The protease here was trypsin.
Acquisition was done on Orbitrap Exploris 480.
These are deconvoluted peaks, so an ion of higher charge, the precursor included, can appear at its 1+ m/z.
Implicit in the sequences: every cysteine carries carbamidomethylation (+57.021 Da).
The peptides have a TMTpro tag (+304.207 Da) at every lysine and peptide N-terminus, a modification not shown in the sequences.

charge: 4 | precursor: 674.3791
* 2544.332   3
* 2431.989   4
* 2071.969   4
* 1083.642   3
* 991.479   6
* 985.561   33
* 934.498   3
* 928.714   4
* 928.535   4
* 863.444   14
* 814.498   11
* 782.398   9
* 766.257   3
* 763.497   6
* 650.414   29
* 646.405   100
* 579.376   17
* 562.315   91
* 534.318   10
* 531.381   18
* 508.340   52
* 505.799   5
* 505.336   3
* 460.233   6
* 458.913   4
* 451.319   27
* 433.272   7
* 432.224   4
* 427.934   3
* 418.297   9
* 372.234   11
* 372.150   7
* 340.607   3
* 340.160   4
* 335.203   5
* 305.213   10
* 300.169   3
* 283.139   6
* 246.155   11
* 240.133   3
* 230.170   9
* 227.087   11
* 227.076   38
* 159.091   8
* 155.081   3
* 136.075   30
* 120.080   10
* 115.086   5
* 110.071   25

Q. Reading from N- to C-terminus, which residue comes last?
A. Lysine, written K.

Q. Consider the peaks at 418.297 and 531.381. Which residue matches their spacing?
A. Gap 113.084: leucine or isoleucine (L/I), residue mass 113.084.

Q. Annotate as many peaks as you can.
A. 136.075 -> Imm-Y; 283.139 -> int PAN; 305.213 -> tag ion; 340.160 -> int PANG; 372.150 -> int QQD; 418.297 -> b1; 451.319 -> y1; 508.340 -> y2; 531.381 -> b2; 579.376 -> y3; 646.405 -> b3; 650.414 -> y4; 763.497 -> y5; 814.498 -> b5; 928.535 -> b6; 985.561 -> b7

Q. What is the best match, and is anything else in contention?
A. LIDPANGIDAQQDLYLAAGK
Probability correct: 0.99
Lower-ranked matches: none in contention

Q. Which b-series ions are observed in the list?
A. b1, b2, b3, b5, b6 and b7.